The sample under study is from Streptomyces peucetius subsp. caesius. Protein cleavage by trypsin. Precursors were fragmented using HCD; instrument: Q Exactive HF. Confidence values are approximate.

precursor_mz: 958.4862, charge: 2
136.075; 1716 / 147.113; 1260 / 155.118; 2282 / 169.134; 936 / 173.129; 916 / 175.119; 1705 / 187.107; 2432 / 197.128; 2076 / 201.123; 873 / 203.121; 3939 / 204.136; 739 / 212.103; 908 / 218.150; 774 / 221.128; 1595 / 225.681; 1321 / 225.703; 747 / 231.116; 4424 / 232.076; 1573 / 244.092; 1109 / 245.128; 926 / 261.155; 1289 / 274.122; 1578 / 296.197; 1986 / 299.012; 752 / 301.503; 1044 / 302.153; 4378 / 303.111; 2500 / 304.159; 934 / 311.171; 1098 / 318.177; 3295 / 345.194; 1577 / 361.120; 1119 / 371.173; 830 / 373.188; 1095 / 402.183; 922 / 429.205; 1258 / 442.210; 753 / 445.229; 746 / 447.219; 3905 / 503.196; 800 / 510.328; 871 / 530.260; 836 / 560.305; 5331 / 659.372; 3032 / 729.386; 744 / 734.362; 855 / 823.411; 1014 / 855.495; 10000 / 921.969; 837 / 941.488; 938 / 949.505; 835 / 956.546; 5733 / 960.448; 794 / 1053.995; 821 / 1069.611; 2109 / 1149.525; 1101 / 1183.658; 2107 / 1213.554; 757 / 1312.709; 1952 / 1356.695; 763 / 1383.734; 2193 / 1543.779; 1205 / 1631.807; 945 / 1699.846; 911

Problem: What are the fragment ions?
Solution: 147.11 y1 | 169.13 int PV-CO | 187.11 y2-NH3 | 197.13 int PV | 203.12 a2 | 204.14 y2 | 231.12 b2 | 232.08 int AC(cam) | 244.09 int EN | 261.16 y3 | 274.12 int MAA | 296.20 int PVV | 302.15 b3 | 303.11 int AAC(cam) | 318.18 y4 | 345.19 a4 | 361.12 int C(cam)AE | 373.19 b4 | 429.21 y5-H2O | 447.22 y5 | 560.31 y6 | 659.37 y7 | 855.50 y9 | 956.55 y10 | 1069.61 y11 | 1183.66 y12 | 1312.71 y13 | 1383.73 y14 | 1543.78 y15

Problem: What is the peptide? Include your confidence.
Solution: VMAAC(cam)AENLTPVVIEGGGK 99%

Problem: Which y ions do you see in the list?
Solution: y1, y2, y3, y4, y5, y6, y7, y9, y10, y11, y12, y13, y14 and y15.

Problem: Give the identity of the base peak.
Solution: Peak m/z 855.495 -> y9: the last 9 residues (PVVIEGGGK), charge 1+.

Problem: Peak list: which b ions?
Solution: b2, b3 and b4.